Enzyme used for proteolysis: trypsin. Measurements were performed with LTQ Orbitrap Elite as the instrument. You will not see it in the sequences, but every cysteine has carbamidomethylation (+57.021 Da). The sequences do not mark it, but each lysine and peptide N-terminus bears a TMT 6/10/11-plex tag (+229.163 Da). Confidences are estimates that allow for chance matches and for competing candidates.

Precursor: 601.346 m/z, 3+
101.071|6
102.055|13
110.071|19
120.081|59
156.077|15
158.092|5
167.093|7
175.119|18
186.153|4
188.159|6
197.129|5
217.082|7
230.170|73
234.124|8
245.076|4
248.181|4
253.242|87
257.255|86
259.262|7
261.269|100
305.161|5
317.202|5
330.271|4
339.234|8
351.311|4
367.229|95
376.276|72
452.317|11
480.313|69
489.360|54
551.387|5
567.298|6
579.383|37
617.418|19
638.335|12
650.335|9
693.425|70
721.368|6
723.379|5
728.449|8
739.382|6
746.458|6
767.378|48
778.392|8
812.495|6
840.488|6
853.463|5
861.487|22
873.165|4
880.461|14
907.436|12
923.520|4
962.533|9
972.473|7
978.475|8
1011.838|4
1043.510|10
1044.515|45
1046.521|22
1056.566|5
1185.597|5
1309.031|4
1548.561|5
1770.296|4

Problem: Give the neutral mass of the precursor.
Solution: The calculation (m/z − 1.00728) × 3 returns 1801.016 Da.

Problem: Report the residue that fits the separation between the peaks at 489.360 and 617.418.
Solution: Gap: 128.058 | Match: glutamine (Q) | Residue mass: 128.059

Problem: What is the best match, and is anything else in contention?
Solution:
- HIVNFTDEQLK | almost certain, 99%

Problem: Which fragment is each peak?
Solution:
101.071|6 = immonium Q
102.055|13 = immonium E
110.071|19 = immonium H
120.081|59 = immonium F
156.077|15 = ?
158.092|5 = ?
167.093|7 = ?
175.119|18 = ?
186.153|4 = ?
188.159|6 = ?
197.129|5 = ?
217.082|7 = internal TD
230.170|73 = intact tag
234.124|8 = ?
245.076|4 = internal DE
248.181|4 = ?
253.242|87 = ?
257.255|86 = ?
259.262|7 = ?
261.269|100 = ?
305.161|5 = ?
317.202|5 = ?
330.271|4 = ?
339.234|8 = a1
351.311|4 = ?
367.229|95 = b1
376.276|72 = y1
452.317|11 = a2
480.313|69 = b2
489.360|54 = y2
551.387|5 = a3
567.298|6 = ?
579.383|37 = b3
617.418|19 = y3
638.335|12 = ?
650.335|9 = ?
693.425|70 = b4
721.368|6 = ?
723.379|5 = ?
728.449|8 = y4-H2O
739.382|6 = ?
746.458|6 = y4
767.378|48 = ?
778.392|8 = ?
812.495|6 = a5
840.488|6 = b5
853.463|5 = ?
861.487|22 = y5
873.165|4 = ?
880.461|14 = ?
907.436|12 = ?
923.520|4 = b6-H2O
962.533|9 = y6
972.473|7 = ?
978.475|8 = ?
1011.838|4 = ?
1043.510|10 = ?
1044.515|45 = ?
1046.521|22 = ?
1056.566|5 = b7
1185.597|5 = b8
1309.031|4 = ?
1548.561|5 = ?
1770.296|4 = ?

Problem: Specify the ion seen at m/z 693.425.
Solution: mz=693.425; ion=b4; description=the first 4 residues (HIVN), charge 1+